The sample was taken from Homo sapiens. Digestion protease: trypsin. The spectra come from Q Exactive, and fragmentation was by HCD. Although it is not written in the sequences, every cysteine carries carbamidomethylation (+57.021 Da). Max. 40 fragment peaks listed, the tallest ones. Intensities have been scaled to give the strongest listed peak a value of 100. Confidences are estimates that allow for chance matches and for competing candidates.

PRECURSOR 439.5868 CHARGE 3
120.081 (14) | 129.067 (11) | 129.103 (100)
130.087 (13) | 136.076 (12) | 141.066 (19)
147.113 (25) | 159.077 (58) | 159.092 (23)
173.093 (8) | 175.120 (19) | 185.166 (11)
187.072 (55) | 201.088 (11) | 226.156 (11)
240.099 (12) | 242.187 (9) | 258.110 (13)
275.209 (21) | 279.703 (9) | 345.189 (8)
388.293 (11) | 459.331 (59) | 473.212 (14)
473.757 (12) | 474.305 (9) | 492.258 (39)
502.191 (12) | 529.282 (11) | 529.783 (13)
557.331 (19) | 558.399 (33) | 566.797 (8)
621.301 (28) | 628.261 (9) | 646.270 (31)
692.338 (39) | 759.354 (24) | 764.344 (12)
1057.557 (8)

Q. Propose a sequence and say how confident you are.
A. DKDTGELVALKK (near certain)

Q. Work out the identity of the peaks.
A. 129.103 (y1-H2O), 130.087 (y1-NH3), 147.113 (y1), 275.209 (y2), 279.703 (y5++), 388.293 (y3), 459.331 (y4), 558.399 (y5), 628.261 (b6-H2O), 646.270 (b6), 759.354 (b7)

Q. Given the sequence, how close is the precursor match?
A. Calculated m/z: 439.5855; error: +2.9 ppm.

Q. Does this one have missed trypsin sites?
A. Yes, 2; the enzyme did not cut after K2 and K11.